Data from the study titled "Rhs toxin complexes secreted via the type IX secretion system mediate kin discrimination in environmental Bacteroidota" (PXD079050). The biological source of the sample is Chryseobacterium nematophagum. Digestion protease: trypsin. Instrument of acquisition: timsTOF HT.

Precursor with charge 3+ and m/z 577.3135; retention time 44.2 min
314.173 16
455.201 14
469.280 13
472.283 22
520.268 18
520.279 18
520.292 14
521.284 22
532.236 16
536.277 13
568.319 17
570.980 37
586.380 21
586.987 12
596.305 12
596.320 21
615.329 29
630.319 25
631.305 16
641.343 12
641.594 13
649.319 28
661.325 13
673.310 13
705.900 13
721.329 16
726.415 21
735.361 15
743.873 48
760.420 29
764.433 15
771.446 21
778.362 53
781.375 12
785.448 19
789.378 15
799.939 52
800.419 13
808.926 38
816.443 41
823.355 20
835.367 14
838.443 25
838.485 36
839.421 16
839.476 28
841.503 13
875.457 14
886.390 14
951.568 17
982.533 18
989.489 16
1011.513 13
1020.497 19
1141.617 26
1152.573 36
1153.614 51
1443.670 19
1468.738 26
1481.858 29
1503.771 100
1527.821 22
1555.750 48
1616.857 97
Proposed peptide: LLQNLKEIEEPFEK (prob. 90%)
Modifications: none
Molecular formula: C79H128N18O25
Calculated monoisotopic mass: 1728.9298 Da
Mass error: -6.4 ppm
Explained intensity: 31%
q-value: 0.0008
Measured neutral mass: 1728.919 Da
Peak labels: 1503.771 (y12), 1616.857 (y13), 778.362 (y6), 799.939 (y13-H2O++), 743.873 (y12-NH3++), 808.926 (y13++), 649.319 (y5), 1020.497 (y8), 520.279 (y4), 631.305 (y5-H2O), 469.280 (b4), 800.419 (y13-NH3++)